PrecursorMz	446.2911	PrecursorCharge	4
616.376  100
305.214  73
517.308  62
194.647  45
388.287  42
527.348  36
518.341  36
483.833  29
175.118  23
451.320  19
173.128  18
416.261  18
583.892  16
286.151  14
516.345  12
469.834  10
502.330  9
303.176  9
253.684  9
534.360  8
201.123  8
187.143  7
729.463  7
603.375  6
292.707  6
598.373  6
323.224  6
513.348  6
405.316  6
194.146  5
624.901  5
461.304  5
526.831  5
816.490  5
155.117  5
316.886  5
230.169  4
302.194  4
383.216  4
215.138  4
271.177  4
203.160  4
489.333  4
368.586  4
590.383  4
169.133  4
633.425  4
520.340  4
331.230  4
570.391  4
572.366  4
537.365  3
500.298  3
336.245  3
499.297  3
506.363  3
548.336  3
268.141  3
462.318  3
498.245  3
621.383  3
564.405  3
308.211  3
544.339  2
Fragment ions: 173.128 (internal-SI-CO), 175.118 (y1), 187.143 (internal-TL-CO), 201.123 (internal-SI), 215.138 (internal-TL), 286.151 (y2-NH3), 303.176 (y2), 305.214 (whole tag), 405.316 (a1), 416.261 (y3), 483.833 (b3^2), 499.297 (y4-H2O), 502.330 (internal-K[TMTpro]S-H2O), 506.363 (a2), 516.345 (b2-H2O), 517.308 (y4), 518.341 (b4-H2O^2), 520.340 (internal-K[TMTpro]S), 527.348 (b4^2), 534.360 (b2), 583.892 (b5^2), 603.375 (internal-TK[TMTpro]S-H2O), 616.376 (y5), 621.383 (internal-TK[TMTpro]S), 624.901 (y8^2), 633.425 (b6^2), 729.463 (y6), 816.490 (y7)
Hits: {"K[TMTpro]TK[TMTpro]SIVTLQR": "75%", "[TMTpro]-KTK[TMTpro]SIVTLQR": "25%"}
Same sequence; the site is what is uncertain.
Protein match: Myelin P2 protein (PMP2, P02689)
Organism: Homo sapiens

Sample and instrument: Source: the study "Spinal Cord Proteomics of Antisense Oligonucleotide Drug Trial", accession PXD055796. Species sampled: Homo sapiens. Experimental condition: run type: fraction series; material: spinal cord tissue; extract: high-pH reversed-phase peptide fraction; fraction: 25. Proteins were proteolysed with trypsin. Mass spectrometer Orbitrap Astral, fragmentation HCD.